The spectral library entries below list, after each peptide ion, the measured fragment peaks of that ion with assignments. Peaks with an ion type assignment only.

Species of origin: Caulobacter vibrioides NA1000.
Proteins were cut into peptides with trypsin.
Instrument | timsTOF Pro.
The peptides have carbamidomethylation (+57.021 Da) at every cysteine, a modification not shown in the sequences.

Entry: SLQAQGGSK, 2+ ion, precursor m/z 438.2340
658.314 : 999 [y7-NH3]
547.285 : 886 [y6]
348.188 : 774 [y4]
675.338 : 753 [y7]
459.218 : 297 [y5-NH3]
329.181 : 165 [b3]
476.248 : 165 [y5]
291.166 : 160 [y3]
458.228 : 116 [y5-H2O]
657.334 : 95 [y7-H2O]
510.263 : 59 [b5-H2O]
330.143 : 57 [internal QGGS]
Conf.: 99%

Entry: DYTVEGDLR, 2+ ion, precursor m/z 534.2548
589.296 : 999 [y5]
688.362 : 828 [y6]
789.411 : 753 [y7]
251.103 : 564 [a2]
288.202 : 462 [y2]
460.250 : 340 [y4]
362.136 : 235 [b3-H2O]
525.250 : 153 [p-H2O++]
380.145 : 134 [b3]
279.093 : 110 [b2]
571.276 : 67 [y5-H2O]
265.116 : 54 [internal YT]
403.227 : 53 [y3]
271.176 : 52 [y2-NH3]
771.403 : 35 [y7-H2O]
Conf.: 99%

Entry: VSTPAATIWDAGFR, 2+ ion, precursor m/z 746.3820
602.810 : 999 [y11++]
751.343 : 760 [y6]
644.332 : 748 [y12-H2O++]
965.489 : 579 [y8]
1036.534 : 574 [y9]
864.436 : 550 [y7]
1107.560 : 546 [y10]
1204.610 : 489 [y11]
565.276 : 477 [y5]
653.339 : 469 [y12++]
594.302 : 316 [y11-NH3++]
Conf.: 99%

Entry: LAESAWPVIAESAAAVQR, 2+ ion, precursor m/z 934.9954
1211.673 : 999 [y12]
658.318 : 817 [b6]
630.322 : 437 [a6]
902.464 : 403 [y9]
702.394 : 324 [y7]
359.153 : 228 [internal AESA]
831.433 : 208 [y8]
472.241 : 205 [b5]
454.227 : 201 [b5-H2O]
345.157 : 144 [internal SAW]
1015.551 : 134 [y10]
606.344 : 123 [y12++]
270.109 : 121 [internal AES-H2O]
314.167 : 100 [b3]
288.119 : 97 [internal AES]
544.313 : 94 [y5]
303.175 : 87 [y2]
727.373 : 81 [a7]
383.193 : 77 [b4-H2O]
1397.747 : 73 [y13]
755.387 : 65 [b7]
Conf.: 99%